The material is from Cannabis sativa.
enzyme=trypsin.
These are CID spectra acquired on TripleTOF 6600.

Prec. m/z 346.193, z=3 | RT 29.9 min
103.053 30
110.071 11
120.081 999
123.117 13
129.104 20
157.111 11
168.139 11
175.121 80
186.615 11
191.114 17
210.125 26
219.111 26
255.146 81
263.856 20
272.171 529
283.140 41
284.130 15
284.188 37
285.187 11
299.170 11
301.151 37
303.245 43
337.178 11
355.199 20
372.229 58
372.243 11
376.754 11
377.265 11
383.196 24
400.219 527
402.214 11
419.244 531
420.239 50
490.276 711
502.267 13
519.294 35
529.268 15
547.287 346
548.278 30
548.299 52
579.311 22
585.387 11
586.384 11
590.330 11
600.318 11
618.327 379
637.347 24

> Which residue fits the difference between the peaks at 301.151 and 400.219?
The interval measures 99.068 and matches valine (V), residue mass 99.068.

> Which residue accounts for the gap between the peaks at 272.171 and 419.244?
Spacing 147.073 -> phenylalanine (F), residue mass 147.068.

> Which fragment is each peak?
175.12 = y1, 272.17 = y2, 419.24 = y3, 210.13 = y3++, 490.28 = y4, 637.35 = y5, 301.15 = b3, 400.22 = b4, 547.29 = b5, 618.33 = b6, 383.20 = b7++, 255.15 = y2-NH3, 402.21 = y3-NH3, 283.14 = b3-H2O, 600.32 = b6-H2O, 519.29 = a5, 590.33 = a6, 219.11 = internal FA, 120.08 = immonium F

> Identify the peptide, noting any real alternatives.
KGDVFAFPR (almost certain, 99%)

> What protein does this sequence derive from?
Germin-like protein (G4B88_029634, A0A7J6EXR1), residues 139 to 147; the same sequence is also encoded elsewhere (other genes: 1).

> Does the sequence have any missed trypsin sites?
1 (after K1).

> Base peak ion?
m/z 120.081 represents immonium F, namely the immonium ion of phenylalanine.

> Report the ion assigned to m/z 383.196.
At m/z 383.196: b7++, corresponding to the first 7 residues (KGDVFAF), charge 2+.